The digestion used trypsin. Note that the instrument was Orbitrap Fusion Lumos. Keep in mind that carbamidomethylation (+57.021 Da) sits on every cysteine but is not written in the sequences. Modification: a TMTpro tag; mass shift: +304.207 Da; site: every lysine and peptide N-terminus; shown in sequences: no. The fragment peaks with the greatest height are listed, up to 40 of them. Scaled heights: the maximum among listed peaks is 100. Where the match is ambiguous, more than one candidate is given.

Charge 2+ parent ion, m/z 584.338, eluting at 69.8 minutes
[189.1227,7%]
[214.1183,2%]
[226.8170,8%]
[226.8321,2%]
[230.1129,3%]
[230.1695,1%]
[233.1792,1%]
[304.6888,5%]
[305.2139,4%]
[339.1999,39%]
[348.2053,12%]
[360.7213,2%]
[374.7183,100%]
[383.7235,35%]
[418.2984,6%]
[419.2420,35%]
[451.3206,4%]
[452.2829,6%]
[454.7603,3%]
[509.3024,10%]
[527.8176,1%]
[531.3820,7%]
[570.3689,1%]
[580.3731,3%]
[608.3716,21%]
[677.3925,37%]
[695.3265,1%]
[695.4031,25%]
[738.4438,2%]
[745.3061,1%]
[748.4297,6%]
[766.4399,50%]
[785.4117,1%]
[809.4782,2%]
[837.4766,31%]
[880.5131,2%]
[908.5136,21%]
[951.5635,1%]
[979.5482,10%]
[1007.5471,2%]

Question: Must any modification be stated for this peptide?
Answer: No, none to report.

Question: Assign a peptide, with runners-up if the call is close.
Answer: FGVSAAAAVA
Match confidence: very high

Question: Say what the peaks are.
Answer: b5 = 766.4399; b4-H2O = 677.3925; b6 = 837.4766; b4 = 695.4031; b3 = 608.3716; b7 = 908.5136; b2 = 509.3024; b8 = 979.5482; y2 = 189.1227; b5-H2O = 748.4297; b1 = 452.2829; whole tag = 305.2139; a3 = 580.3731; int(SAA) = 230.1129; a5 = 738.4438; int(AAA) = 214.1183; a7 = 880.5131; a6 = 809.4782